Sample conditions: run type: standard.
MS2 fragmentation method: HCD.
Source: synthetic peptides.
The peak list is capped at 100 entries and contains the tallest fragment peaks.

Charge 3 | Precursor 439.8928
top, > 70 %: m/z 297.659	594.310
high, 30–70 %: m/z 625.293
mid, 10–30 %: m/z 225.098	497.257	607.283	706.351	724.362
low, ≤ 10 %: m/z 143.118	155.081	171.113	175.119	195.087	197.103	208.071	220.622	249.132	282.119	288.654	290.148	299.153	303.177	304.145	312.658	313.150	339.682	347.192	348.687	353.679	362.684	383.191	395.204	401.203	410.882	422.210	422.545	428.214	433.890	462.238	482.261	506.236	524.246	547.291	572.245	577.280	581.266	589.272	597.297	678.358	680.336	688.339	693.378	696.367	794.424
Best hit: SHGLETVPGHQR
Probability correct: 0.99
Modified residues: none | Formula: C55H88N20O18 | Theoretical neutral mass: 1316.6585 Da | Mass error: -1.5 ppm | Matched intensity: 92% | Backbone bonds with an ion: 11 of 11 | Observed mass: 1316.657 Da
Ion assignments: 594.310 (y5), 297.659 (y5^2+), 625.293 (b6), 607.283 (b6-H2O), 225.098 (b2), 706.351 (b7-H2O), 497.257 (y4), 724.362 (b7), 524.246 (b5), 547.291 (y10^2+), 220.622 (y3^2+), 395.204 (b4), 313.150 (b6^2+), 304.145 (b6-H2O^2+), 353.679 (b7-H2O^2+), 303.177 (y2), 282.119 (b3), 433.890 (precursor-H2O^3+), 410.882 (y11^3+), 696.367 (a7), 175.119 (y1), 347.192 (y6^2+), 577.280 (y5-NH3), 197.103 (a2), 401.203 (int. GLET), 693.378 (y6), 155.081 (int. PG), 597.297 (a6), 171.113 (int. GL), 362.684 (b7^2+), 794.424 (y7), 462.238 (y8^2+), 506.236 (b5-H2O), 249.132 (y4^2+), 143.118 (int. GL-CO), 195.087 (int. HG)